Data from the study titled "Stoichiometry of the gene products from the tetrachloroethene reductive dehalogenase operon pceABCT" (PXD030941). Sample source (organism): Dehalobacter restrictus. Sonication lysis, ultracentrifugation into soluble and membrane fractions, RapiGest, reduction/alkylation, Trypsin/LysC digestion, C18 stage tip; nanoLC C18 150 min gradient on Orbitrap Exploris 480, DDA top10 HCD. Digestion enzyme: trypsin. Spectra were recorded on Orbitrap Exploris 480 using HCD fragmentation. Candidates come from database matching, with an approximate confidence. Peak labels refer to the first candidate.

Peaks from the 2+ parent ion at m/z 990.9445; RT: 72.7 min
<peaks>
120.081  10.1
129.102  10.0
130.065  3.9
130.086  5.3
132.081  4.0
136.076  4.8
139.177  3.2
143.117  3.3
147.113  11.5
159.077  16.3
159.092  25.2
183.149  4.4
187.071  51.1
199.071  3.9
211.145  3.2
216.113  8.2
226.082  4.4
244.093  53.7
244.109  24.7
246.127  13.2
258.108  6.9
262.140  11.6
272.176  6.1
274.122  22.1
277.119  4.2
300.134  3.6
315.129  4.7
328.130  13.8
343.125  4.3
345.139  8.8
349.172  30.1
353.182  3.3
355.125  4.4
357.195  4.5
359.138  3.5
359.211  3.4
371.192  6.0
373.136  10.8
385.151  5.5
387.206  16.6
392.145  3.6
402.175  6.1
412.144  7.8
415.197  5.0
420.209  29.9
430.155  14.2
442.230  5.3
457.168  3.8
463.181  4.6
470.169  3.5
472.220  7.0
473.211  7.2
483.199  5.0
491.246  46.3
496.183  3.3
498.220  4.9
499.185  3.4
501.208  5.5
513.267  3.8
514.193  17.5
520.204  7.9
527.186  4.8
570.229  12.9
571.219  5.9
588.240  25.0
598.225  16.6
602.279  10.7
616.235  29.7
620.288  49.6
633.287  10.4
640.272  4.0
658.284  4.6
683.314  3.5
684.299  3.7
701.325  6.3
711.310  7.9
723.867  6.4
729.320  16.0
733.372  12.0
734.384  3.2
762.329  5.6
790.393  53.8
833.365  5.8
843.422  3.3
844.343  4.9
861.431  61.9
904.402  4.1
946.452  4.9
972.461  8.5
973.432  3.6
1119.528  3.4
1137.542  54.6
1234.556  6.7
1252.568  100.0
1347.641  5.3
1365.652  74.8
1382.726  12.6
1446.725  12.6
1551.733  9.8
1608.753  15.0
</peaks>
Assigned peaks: 147.113: y1; 262.140: y2; 349.172: y3; 420.209: y4; 491.246: y5; 620.288: y6; 733.372: y7; 790.393: y8; 861.431: y9; 1137.542: y11; 1252.568: y12; 1365.652: y13; 1551.733: y14; 1608.753: y15; 187.071: b2; 244.093: b3; 373.136: b4; 430.155: b5; 616.235: b6; 729.320: b7; 844.343: b8; 129.102: y1-H2O; 130.086: y1-NH3; 602.279: y6-H2O; 843.422: y9-H2O; 972.461: y10-H2O; 1119.528: y11-H2O; 1234.556: y12-H2O; 1347.641: y13-H2O; 226.082: b3-H2O; 355.125: b4-H2O; 412.144: b5-H2O; 598.225: b6-H2O; 711.310: b7-H2O; 159.077: a2; 345.139: a4; 588.240: a6; 701.325: a7; 216.113: int. GW-CO; 244.109: int. GW; 258.108: int. AGE; 277.119: int. FE; 315.129: int. AGEG; 371.192: int. EAGI; 392.145: int. DFE; 415.197: int. WLD; 463.181: int. DFEA; 472.220: int. GWLD; 120.081: F immonium; 159.092: W immonium
Call: DAGEGWLDFEAGIEAASDK
Confidence: 99%
Could also be: none
Theoretical neutral mass: 1979.8749 Da; Bond coverage: 16 of 18; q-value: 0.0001; Protein's organism: Dehalobacter restrictus; Residues whose order the peaks leave open: D1-A2, F9-E10